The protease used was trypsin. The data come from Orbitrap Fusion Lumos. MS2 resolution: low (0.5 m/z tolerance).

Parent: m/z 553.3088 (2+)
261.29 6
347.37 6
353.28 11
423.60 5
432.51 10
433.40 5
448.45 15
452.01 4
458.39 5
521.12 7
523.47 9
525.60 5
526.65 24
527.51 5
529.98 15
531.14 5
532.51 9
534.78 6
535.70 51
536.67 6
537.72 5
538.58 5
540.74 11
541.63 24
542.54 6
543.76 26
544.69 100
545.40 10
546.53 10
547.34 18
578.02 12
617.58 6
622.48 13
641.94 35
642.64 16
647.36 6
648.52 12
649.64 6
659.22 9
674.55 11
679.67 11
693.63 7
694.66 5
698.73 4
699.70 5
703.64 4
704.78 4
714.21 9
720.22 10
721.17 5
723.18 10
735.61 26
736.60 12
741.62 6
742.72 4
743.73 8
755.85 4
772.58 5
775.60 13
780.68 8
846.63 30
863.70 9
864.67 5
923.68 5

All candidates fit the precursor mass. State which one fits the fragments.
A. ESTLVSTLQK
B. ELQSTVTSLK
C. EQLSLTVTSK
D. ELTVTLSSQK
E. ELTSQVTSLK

Answer: B (ELQSTVTSLK). Totals of matched b and y ions: 2 for A, 9 for B, 4 for C, 3 for D and 6 for E.

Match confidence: 0.99
Interpreted peaks: 347.37: y3; 448.45: y4; 547.34: y5; 648.52: y6; 735.61: y7; 863.70: y8; 432.51: y8²⁺; 458.39: b4; 846.63: b8; 353.28: b3-H2O; 741.62: b7-H2O; 544.69: parent-H2O²⁺; 649.64: y6+i; 736.60: y7+i; 864.67: y8+i